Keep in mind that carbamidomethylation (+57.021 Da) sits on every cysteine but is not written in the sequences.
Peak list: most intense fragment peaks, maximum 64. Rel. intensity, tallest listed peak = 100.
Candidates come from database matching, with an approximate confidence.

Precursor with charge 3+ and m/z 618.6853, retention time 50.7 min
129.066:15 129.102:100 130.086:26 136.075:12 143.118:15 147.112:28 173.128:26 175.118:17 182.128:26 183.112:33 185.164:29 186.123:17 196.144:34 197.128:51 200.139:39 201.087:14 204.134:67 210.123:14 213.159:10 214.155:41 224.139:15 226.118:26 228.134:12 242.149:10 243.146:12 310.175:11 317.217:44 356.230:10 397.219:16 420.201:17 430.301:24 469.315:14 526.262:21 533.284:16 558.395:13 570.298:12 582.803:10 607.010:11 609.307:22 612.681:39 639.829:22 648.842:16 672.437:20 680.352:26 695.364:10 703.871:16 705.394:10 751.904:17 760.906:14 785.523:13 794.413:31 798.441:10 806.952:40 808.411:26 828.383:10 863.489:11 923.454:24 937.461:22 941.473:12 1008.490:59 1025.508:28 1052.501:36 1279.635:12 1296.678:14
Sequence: QLAIRNDEELNKLLGK
Chance of being right: 0.99
Molecular formula: C80H140N24O26
Mass error: -1.6 ppm
Bonds covered: 9 of 15
Measured neutral mass: 1853.034 Da
Matched peaks:
129.066 15 ?
129.102 100 y_1-H2O
130.086 26 y_1-NH3
136.075 12 ?
143.118 15 ?
147.112 28 y_1
173.128 26 ?
175.118 17 ?
182.128 26 ?
183.112 33 ?
185.164 29 ?
186.123 17 y_2-H2O
196.144 34 ?
197.128 51 ?
200.139 39 int(LN-CO)
201.087 14 ?
204.134 67 y_2
210.123 14 ?
213.159 10 ?
214.155 41 a_2
224.139 15 b_2-H2O
226.118 26 ?
228.134 12 int(LN)
242.149 10 b_2
243.146 12 int(NK)
310.175 11 ?
317.217 44 y_3
356.230 10 int(LNK)
397.219 16 b_7-H2O²⁺
420.201 17 ?
430.301 24 y_4
469.315 14 int(LNKL)
526.262 21 b_9-H2O²⁺
533.284 16 ?
558.395 13 y_5
570.298 12 ?
582.803 10 b_10-H2O²⁺
607.010 11 ?
609.307 22 ?
612.681 39 parent-H2O³⁺
639.829 22 b_11-H2O²⁺
648.842 16 ?
672.437 20 y_6
680.352 26 ?
695.364 10 ?
703.871 16 b_12-H2O²⁺
705.394 10 ?
751.904 17 ?
760.906 14 b_13-NH3²⁺
785.523 13 y_7
794.413 31 b_7-NH3
798.441 10 y_14-NH3²⁺
806.952 40 y_14²⁺
808.411 26 ?
828.383 10 ?
863.489 11 y_15²⁺
923.454 24 b_8-NH3
937.461 22 ?
941.473 12 ?
1008.490 59 ?
1025.508 28 ?
1052.501 36 b_9-NH3
1279.635 12 b_11-NH3
1296.678 14 ?

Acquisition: The sample analysed here came from Homo sapiens. Fragmentation type: HCD.